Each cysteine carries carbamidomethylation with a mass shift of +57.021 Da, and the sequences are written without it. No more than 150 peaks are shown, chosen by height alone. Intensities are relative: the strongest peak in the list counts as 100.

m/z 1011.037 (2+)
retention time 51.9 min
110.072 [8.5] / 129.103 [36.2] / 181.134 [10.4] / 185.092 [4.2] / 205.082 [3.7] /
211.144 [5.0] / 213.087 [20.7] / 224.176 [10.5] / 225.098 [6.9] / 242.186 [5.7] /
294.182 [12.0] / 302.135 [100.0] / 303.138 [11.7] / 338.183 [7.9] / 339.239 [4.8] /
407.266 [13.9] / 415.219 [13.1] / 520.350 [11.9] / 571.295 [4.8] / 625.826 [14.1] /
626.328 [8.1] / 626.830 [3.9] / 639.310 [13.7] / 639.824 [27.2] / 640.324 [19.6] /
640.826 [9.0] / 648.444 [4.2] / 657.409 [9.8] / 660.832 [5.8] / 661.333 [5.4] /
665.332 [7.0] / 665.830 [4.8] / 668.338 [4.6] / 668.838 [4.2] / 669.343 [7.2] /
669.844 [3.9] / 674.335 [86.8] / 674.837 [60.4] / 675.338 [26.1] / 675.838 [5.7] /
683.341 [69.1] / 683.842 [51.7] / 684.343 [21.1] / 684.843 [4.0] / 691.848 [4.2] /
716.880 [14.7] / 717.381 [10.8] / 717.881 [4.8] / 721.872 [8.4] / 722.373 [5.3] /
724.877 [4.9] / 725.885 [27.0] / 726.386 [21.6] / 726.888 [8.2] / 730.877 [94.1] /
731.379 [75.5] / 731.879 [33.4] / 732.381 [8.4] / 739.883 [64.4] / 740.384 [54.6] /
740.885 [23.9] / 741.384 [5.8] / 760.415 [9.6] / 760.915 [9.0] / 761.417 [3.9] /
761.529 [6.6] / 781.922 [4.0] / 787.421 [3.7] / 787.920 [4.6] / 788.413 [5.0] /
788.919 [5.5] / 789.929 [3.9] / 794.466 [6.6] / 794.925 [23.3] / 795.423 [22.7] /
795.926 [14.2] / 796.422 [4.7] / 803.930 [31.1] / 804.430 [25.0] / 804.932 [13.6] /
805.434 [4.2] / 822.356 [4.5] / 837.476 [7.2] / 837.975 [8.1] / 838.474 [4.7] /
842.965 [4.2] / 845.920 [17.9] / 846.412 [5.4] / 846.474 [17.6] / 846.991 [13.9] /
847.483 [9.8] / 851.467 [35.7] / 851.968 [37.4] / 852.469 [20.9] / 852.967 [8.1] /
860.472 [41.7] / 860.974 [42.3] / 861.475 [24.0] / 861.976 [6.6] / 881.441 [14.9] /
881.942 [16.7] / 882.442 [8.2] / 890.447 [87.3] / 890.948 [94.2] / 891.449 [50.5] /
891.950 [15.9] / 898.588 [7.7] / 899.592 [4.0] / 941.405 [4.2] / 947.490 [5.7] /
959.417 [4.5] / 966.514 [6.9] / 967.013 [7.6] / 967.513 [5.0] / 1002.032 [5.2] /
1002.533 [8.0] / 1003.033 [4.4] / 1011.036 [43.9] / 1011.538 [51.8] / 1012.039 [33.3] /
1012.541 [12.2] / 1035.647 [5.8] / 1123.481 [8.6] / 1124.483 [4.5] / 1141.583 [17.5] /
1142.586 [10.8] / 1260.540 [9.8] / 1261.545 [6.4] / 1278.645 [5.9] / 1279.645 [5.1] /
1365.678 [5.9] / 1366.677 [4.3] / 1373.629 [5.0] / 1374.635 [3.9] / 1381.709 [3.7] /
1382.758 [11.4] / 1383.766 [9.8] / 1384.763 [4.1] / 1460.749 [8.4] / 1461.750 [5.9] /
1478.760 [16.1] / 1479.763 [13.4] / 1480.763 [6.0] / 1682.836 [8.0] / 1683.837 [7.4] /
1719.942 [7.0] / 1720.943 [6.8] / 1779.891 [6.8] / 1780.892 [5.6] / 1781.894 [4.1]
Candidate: KLPPVLLHHTMDHSIPDA [firm]
Mods: none | Molecular formula: C91H145N25O25S | Monoisotopic mass: 2020.0564 Da | Share of listed intensity explained: 49% | From protein: Syntenin-2 (SDCBP2, Q9H190) | Location: 275-292 | Taxon: Homo sapiens | Residues whose order the peaks leave open: K1-L2, P4-L6, T10-D12
Assigned peaks: y2+ +DA = 205.082 | y3+ +P = 302.135 | y4+ +I = 415.219 | y6+ +HS = 639.310 | y10+ = 1123.481 | y11+ +H = 1260.540 | y12+ +L = 1373.629 | y15+ +PVL = 1682.836 | y16+ +P = 1779.891 | y16++ = 890.447 | b2+ +KL = 242.186 | b3+ +P = 339.239 | b6+ +PVL = 648.444 | b7+ +L = 761.529 | b8+ +H = 898.588 | b9+ +H = 1035.647 | b12+ +TMD = 1382.758 | b13++ +H = 760.415 | b14++ +S = 803.930 | b15+ +I = 1719.942 | b15++ = 860.472 | b17++ +PD = 966.514 | y16-H2O++ = 881.441 | b2-H2O+ = 224.176 | b14-H2O++ = 794.925 | b15-H2O++ = 851.467 | parent-H2O++ = 1002.032 | parent++ = 1011.036 | internal PPV = 294.182 | internal HSI = 338.183 | internal LPPV = 407.266 | internal PPVLL = 520.350 | internal PPVLLH = 657.409 | immonium H = 110.072 | y3+ 13C = 303.138 | b13++ 13C = 760.915 | b13++ 13C2 = 761.417 | b14-H2O++ 13C = 795.423 | b14-H2O++ 13C2 = 795.926 | b14-H2O++ 13C3 = 796.422 | b14++ 13C = 804.430 | b14++ 13C2 = 804.932 | b14++ 13C3 = 805.434 | b15-H2O++ 13C = 851.968 | b15-H2O++ 13C2 = 852.469 | b15-H2O++ 13C3 = 852.967 | b15++ 13C = 860.974 | b15++ 13C2 = 861.475 | b15++ 13C3 = 861.976 | y16-H2O++ 13C = 881.942 | y16-H2O++ 13C2 = 882.442 | y16++ 13C = 890.948 | y16++ 13C2 = 891.449 | y16++ 13C3 = 891.950 | b8+ 13C = 899.592 | b17++ 13C = 967.013 | b17++ 13C2 = 967.513 | parent-H2O++ 13C = 1002.533 | parent-H2O++ 13C2 = 1003.033 | parent++ 13C = 1011.538 | parent++ 13C2 = 1012.039 | parent++ 13C3 = 1012.541 | y10+ 13C = 1124.483 | y11+ 13C = 1261.545 | y12+ 13C = 1374.635 | b12+ 13C = 1383.766 | b12+ 13C2 = 1384.763 | y15+ 13C = 1683.837 | b15+ 13C = 1720.943 | y16+ 13C = 1780.892 | y16+ 13C2 = 1781.894

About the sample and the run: The sample is from Homo sapiens. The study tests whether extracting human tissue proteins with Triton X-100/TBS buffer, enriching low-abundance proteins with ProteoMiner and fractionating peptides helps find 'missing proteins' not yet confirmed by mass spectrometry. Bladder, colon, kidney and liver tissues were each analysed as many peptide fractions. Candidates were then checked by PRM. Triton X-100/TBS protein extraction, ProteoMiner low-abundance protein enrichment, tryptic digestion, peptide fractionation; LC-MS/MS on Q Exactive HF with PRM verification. Experimental condition: material: bladder tissue; method: LC-MS/MS, Q Exactive HF. The data were collected using HCD fragmentation.